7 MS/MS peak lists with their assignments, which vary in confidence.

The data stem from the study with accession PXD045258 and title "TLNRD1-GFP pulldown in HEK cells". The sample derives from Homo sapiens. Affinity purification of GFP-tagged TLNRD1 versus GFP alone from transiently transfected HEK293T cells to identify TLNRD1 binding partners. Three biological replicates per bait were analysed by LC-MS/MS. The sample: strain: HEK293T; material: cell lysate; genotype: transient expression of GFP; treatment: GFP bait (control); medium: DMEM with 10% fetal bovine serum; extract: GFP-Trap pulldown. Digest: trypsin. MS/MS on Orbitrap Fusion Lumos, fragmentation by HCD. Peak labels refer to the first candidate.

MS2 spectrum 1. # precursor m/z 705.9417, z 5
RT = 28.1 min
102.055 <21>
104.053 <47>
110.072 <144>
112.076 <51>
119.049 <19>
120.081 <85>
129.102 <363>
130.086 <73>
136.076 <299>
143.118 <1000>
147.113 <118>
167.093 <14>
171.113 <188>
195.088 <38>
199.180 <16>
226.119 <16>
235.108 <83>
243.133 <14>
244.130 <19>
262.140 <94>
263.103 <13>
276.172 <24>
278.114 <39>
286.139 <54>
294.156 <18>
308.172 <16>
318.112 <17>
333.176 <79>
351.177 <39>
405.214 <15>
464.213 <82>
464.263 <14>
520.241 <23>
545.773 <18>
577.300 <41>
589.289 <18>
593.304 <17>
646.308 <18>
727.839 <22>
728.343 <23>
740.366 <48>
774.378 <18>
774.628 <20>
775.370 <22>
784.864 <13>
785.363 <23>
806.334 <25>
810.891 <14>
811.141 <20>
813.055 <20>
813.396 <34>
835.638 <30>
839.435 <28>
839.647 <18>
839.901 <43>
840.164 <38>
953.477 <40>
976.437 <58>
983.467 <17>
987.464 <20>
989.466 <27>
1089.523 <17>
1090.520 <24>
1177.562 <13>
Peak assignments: imm(E) at 102.055; imm(M) at 104.053; imm(H) at 110.072; imm(F) at 120.081; y1-18 at 129.102; y1-17 at 130.086; imm(Y) at 136.076; a2 at 143.118; y1 at 147.113; y3^2+ at 167.093; b2 at 171.113; internal-GH at 195.088; internal-DF-28 at 235.108; internal-LE at 243.133; y2-18 at 244.130; y2 at 262.140; internal-DF at 263.103; internal-FK at 276.172; internal-YN at 278.114; b3 at 286.139; internal-HK(fo) at 294.156; internal-LGH at 308.172; internal-MAD at 318.112; y3 at 333.176; internal-GHK(fo) at 351.177; internal-FKE at 405.214; y4 at 464.213; internal-LGHK(fo) at 464.263; internal-DFKE at 520.241; y9^2+ at 545.773; y5 at 577.300; y10^2+ at 589.289; y11^2+ at 646.308; y12^2+ at 727.839; y12^2+ isotope at 728.343; y6 at 740.366; y19^3+ at 775.370; y13^2+ at 784.864; y13^2+ isotope at 785.363; y20^3+ at 813.055; y20^3+ isotope at 813.396; y7 at 839.435; y8 at 953.477; b9 at 976.437; y16^2+ at 987.464; b10 at 1089.523; y9 at 1090.520; y10 at 1177.562
Potential peptides:
* GIDFKEDGNILGHK(fo)LEYNYNSHNVYIMADK (medium)

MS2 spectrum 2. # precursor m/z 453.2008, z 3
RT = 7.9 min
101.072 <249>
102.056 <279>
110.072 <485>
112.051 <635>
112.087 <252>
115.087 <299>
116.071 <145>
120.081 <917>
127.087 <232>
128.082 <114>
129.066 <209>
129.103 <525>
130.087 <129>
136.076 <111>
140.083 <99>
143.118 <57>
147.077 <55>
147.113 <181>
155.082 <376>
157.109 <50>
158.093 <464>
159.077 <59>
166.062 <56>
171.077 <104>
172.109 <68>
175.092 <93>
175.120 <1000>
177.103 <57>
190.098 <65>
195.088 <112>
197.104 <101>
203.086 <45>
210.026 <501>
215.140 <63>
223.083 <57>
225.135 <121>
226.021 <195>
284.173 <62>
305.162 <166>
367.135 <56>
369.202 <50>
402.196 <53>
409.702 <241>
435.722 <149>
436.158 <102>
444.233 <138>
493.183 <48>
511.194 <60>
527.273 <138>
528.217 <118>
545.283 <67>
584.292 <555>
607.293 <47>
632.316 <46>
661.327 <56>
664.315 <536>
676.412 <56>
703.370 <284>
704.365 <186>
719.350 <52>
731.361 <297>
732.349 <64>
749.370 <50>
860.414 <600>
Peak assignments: imm(Q) at 101.072; imm(H) at 110.072; imm(F) at 120.081; y1-18 at 129.103; y1-17 at 130.087; y1 at 147.113; b1 at 166.062; a2 at 195.088; b2 at 223.083; y2 at 284.173; b4 at 367.135; b5-18 at 436.158; b6-18 at 493.183; b6 at 511.194; y5 at 545.283; y6 at 632.316; y7 at 719.350
Potential peptides:
* (fo)-HGSGSGQSSGFGHK (low)
* HGS(fo)GSGQSSGFGHK (very low)

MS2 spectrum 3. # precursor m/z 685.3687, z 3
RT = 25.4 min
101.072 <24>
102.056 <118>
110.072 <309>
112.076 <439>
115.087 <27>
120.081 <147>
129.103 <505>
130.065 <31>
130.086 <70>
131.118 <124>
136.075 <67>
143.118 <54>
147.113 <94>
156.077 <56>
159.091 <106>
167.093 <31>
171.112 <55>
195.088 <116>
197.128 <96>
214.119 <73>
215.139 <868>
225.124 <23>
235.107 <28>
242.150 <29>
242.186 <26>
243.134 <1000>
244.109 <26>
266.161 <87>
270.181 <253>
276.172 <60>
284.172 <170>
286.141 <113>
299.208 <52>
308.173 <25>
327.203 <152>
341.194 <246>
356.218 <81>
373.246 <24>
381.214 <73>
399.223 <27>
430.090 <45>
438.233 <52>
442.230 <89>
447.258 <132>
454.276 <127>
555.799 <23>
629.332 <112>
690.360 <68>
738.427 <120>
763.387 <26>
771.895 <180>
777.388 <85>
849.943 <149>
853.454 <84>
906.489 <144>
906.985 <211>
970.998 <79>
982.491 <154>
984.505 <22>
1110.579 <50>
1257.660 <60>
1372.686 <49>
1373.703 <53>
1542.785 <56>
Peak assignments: imm(E) at 102.056; imm(H) at 110.072; imm(F) at 120.081; y1-18 at 129.103; y1-17 at 130.086; internal-GI-28 at 143.118; y1 at 147.113; internal-GH-28 at 167.093; internal-GI at 171.112; internal-GH at 195.088; internal-K(fo)G at 214.119; a2 at 215.139; b2-18 at 225.124; internal-LK(fo)-28 at 242.186; b2 at 243.134; y2-18 at 266.161; internal-LK(fo) at 270.181; internal-FK at 276.172; y2 at 284.172; internal-GID at 286.141; internal-LGH at 308.173; internal-LK(fo)G at 327.203; y3 at 341.194; b3 at 356.218; b7^2+ at 399.223; internal-K(fo)GID at 442.230; y4 at 454.276; y10^2+ at 555.799; y11^2+ at 629.332; y7 at 738.427; y14-17^2+ at 763.387; y14^2+ at 771.895; y15^2+ at 849.943; y8 at 853.454; y16^2+ at 906.489; y16^2+ isotope at 906.985; y17^2+ at 970.998; y9 at 982.491; y10 at 1110.579; y11 at 1257.660; y12 at 1372.686; b12 at 1373.703; y14 at 1542.785
Potential peptides:
* IELK(fo)GIDFKEDGNILGHK (fairly high)
Modifications: formylation on K4; Mass error: -0.1 ppm; Residues the ladder does not order: G5-I6, N13-I14

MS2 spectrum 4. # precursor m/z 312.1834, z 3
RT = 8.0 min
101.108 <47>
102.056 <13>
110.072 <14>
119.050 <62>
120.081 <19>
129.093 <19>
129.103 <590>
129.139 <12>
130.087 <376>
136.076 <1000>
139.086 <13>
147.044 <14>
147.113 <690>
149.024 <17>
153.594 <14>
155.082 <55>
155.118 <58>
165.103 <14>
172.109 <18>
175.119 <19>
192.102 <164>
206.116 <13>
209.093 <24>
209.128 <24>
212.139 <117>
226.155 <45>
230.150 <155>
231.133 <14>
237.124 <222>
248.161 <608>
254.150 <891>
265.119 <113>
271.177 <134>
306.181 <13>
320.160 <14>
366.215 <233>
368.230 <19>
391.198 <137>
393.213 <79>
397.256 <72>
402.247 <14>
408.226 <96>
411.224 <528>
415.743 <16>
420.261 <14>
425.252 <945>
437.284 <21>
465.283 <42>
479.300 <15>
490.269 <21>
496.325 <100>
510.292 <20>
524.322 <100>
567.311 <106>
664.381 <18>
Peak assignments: imm(K) at 101.108; y1-18 at 129.103; y1-17 at 130.087; imm(Y) at 136.076; y1 at 147.113; internal-PG at 155.082; y3^2+ at 206.116; y2-18 at 230.150; y2-17 at 231.133; internal-YT-28 at 237.124; y2 at 248.161; b2-17 at 254.150; internal-YT at 265.119; b2 at 271.177; p-18^3+ at 306.181; internal-GVY at 320.160; b3 at 368.230; y3-18 at 393.213; a4 at 397.256; b4-17 at 408.226; y3 at 411.224; b4 at 425.252; a5 at 496.325; y4 at 510.292; b5 at 524.322; y5 at 567.311
Potential peptides:
* NK(me2)PGVYTK (fairly high)
Modifications: dimethylation on K2; Mass error: +0.0 ppm; Residues the ladder does not order: N1-K2

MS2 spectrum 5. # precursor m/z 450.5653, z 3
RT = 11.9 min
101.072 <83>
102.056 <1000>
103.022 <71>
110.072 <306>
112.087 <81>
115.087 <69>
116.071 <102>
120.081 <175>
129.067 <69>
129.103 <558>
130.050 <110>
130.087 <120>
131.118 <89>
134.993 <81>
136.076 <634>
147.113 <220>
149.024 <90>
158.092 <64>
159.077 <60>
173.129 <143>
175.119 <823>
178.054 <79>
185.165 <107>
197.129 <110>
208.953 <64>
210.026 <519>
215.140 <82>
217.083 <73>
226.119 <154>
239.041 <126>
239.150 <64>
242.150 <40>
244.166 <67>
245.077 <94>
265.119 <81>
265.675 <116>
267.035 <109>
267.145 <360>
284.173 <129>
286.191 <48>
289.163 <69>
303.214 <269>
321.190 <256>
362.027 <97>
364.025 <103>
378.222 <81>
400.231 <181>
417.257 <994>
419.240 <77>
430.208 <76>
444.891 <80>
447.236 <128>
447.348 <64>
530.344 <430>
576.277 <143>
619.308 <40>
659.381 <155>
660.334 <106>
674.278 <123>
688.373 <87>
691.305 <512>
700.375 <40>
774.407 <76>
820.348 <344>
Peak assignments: imm(E) at 102.056; imm(R-17) at 112.087; imm(Y) at 136.076; y1-17 at 158.092; y1 at 175.119; internal-ED-28 at 217.083; internal-ED at 245.077; y4^2+ at 265.675; b2-17 at 267.145; b2 at 284.173; y2-17 at 286.191; y2 at 303.214; y5-18^2+ at 321.190; y3-17 at 400.231; y3 at 417.257; a3 at 419.240; b3-17 at 430.208; p-17^3+ at 444.891; b3 at 447.236; y4 at 530.344; b4 at 576.277; y5 at 659.381; b5-17 at 674.278; b5 at 691.305; y6 at 774.407; b6 at 820.348
Potential peptides:
* (fo)-VRYEDEINKR (fairly high)
Modifications: formylation on the N-terminus; Mass error: +0.4 ppm; Residues the ladder does not order: V1-R2

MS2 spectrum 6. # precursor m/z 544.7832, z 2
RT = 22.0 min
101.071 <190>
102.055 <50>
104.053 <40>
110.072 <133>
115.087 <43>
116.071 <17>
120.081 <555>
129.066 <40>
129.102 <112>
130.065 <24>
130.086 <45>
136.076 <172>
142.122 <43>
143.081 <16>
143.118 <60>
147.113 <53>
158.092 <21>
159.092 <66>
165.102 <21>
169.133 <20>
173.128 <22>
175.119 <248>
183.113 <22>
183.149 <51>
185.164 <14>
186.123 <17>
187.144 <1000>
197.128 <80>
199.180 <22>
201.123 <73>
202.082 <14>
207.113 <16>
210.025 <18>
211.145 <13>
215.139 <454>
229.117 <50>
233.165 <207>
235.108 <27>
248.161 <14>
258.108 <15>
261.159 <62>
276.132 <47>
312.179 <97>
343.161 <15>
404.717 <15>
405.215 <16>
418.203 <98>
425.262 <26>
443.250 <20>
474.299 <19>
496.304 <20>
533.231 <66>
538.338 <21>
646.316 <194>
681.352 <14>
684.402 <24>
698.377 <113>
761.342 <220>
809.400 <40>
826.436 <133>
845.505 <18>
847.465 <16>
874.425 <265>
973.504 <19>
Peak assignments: y1-17 at 158.092; y1 at 175.119; a2 at 187.144; b2-18 at 197.128; internal-LD-28 at 201.123; b2 at 215.139; internal-LD at 229.117; internal-IDN at 343.161; y3 at 418.203; b4 at 443.250; y4 at 533.231; y5 at 646.316; y6 at 761.342; y7 at 874.425
Potential peptides:
* TLLDIDNT(fo)R (fairly high)
Modifications: formylation on T8; Mass error: +0.8 ppm; Residues the ladder does not order: T1-L2, N7-T8

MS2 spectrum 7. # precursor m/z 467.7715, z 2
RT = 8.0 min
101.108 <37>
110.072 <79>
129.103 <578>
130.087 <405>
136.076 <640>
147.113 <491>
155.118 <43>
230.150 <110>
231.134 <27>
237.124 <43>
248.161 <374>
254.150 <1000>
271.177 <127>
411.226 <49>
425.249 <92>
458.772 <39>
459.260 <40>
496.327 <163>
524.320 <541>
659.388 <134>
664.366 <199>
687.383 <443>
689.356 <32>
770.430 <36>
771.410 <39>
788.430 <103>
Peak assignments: imm(K) at 101.108; y1-18 at 129.103; y1-17 at 130.087; imm(Y) at 136.076; y1 at 147.113; y2-18 at 230.150; y2-17 at 231.134; y2 at 248.161; b2-17 at 254.150; b2 at 271.177; y3 at 411.226; b4 at 425.249; p-18^2+ at 458.772; p-17^2+ at 459.260; a5 at 496.327; b5 at 524.320; a6 at 659.388; y6 at 664.366; b6 at 687.383; b7-17 at 771.410; b7 at 788.430
Potential peptides:
* NK(me2)PGVYTK (fairly high)
Modifications: dimethylation on K2; Mass error: +0.1 ppm; Residues the ladder does not order: N1-K2, P3-G4